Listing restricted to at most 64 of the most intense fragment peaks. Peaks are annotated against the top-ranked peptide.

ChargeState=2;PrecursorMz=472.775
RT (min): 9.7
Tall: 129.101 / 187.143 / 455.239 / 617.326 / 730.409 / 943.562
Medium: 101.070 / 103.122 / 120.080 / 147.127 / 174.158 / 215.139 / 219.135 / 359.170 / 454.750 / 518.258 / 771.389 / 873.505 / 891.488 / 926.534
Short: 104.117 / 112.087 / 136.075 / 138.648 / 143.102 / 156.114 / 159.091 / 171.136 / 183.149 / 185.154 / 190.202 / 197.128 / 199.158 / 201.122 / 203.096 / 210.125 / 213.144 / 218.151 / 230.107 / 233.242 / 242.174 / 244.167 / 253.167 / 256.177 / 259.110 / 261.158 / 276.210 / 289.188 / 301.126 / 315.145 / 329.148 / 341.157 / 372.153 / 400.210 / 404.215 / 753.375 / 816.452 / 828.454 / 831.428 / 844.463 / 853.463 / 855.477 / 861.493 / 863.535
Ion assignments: 218.151 (y2), 289.188 (y3), 404.215 (y4), 518.258 (y5), 617.326 (y6), 730.409 (y7), 215.139 (b2), 129.101 (y1-H2O), 201.122 (y2-NH3), 197.128 (b2-H2O), 187.143 (a2), 329.148 (internal-VND), 372.153 (internal-NDAA)
Peptide matches:
1. TLIVNDAAK [secure]
PTMs: none
Calculated monoisotopic mass: 943.5338 Da
Matched intensity: 44%
Bonds covered: 6 of 8
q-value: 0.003
Measured neutral mass: 943.535 Da
Peptide ends: one end was not made by the enzyme
Order not fixed by the main ion series: T1-L2, A8-K9

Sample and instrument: Proteins were digested with trypsin.